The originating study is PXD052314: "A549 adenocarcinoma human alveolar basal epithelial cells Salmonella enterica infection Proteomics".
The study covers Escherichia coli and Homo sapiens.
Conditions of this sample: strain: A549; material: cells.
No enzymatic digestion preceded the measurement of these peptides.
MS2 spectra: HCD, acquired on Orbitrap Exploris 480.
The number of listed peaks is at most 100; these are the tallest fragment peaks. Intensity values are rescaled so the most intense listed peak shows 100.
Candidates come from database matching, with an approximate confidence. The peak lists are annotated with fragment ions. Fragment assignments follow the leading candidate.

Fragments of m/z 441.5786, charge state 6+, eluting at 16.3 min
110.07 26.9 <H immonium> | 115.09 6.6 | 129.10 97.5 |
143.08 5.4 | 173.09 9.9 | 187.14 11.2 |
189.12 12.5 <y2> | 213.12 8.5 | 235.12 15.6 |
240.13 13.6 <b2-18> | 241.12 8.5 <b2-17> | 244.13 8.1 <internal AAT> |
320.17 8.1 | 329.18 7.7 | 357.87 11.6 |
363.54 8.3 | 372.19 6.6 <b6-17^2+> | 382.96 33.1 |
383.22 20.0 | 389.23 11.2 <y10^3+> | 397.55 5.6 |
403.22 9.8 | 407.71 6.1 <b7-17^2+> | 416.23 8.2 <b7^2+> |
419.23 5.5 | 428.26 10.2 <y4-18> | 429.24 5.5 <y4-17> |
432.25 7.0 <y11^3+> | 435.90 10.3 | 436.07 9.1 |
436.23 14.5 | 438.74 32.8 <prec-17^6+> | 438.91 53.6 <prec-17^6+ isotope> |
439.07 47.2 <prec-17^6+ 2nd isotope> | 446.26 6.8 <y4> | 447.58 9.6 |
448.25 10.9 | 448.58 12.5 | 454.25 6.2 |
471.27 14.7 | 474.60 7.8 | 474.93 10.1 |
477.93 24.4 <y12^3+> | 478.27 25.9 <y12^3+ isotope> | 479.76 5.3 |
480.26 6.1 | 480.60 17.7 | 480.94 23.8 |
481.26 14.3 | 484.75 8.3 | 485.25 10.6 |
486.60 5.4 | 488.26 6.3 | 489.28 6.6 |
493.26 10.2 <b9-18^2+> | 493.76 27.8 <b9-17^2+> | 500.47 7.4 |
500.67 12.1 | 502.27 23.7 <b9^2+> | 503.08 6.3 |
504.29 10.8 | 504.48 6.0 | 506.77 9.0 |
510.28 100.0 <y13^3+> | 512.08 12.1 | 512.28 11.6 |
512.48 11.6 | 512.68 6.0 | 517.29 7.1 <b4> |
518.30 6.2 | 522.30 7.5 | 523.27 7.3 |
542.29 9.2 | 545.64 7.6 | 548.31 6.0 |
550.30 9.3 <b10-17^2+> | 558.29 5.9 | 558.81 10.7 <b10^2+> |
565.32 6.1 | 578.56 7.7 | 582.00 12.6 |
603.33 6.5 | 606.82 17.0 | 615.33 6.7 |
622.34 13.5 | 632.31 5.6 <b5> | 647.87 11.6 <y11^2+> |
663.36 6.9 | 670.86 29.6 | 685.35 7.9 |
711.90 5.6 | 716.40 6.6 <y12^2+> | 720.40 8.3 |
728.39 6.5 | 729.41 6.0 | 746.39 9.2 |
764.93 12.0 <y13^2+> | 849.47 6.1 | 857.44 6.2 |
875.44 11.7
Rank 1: KEMKDKAATLPHEQRKVHAEKVA (prob. 90%)
Precursor error: +0.0 ppm
Cleavages seen: 10 of 22
Source protein: Alpha- and gamma-adaptin-binding protein p34 (AAGAB, Q6PD74)
Position in protein: 270-292
Precursor neutral mass: 2643.428 Da